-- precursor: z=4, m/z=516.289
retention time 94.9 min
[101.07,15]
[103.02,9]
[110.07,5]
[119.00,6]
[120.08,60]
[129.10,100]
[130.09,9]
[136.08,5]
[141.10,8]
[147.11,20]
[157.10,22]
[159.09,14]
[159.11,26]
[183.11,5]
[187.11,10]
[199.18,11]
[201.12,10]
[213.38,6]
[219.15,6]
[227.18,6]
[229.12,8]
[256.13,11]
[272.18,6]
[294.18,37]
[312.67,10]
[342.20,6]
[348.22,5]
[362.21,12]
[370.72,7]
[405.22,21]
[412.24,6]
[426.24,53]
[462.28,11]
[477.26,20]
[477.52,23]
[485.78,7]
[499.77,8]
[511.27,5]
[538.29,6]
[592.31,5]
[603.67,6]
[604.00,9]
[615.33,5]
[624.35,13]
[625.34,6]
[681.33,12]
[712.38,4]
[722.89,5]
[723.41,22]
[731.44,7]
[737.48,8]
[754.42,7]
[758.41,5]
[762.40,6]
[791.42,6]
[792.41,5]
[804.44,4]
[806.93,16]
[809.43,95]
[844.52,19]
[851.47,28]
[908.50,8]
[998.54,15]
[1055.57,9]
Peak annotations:
- 147.11: y1
- 294.18: y2
- 712.38: y5
- 809.43: y6
- 405.22: y6^2
- 908.50: y7
- 1055.57: y8
- 603.67: y15^3
- 477.26: y16^4
- 157.10: b2
- 130.09: y1-17
- 791.42: y6-18
- 792.41: y6-17
- 129.10: a2
- 201.12: int. DI-28
- 229.12: int. DI
- 511.27: int. PAARD
- 101.07: Imm-Q
- 120.08: Imm-F
- 477.52: y16^4+i
- 604.00: y15^3+i
Rank 1: GVPAARDIVQFVPFRDFK
Assignment confidence: 99%
Could also be: n/a
Elemental formula: C97H148N26O24 | Monoisotopic mass: 2061.1160 Da | Share of listed intensity explained: 52% | Bond coverage: 8 of 17 | From protein: Copine-6 (Cpne6, Q9Z140) | Residues: 494-511 | Species: Mus musculus | Residues whose order the peaks leave open: G1-V2, A4-Q10, F14-D16

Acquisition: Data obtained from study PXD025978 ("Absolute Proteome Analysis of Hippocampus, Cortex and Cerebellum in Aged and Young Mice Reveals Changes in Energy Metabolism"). The sample comes from Mus musculus. Sample conditions: strain: C57BL/10J; extract: SDS lysate, MED FASP LysC and trypsin digest. The protein sample was treated with trypsin for digestion. MS instrument: Q Exactive HF | fragmentation: HCD.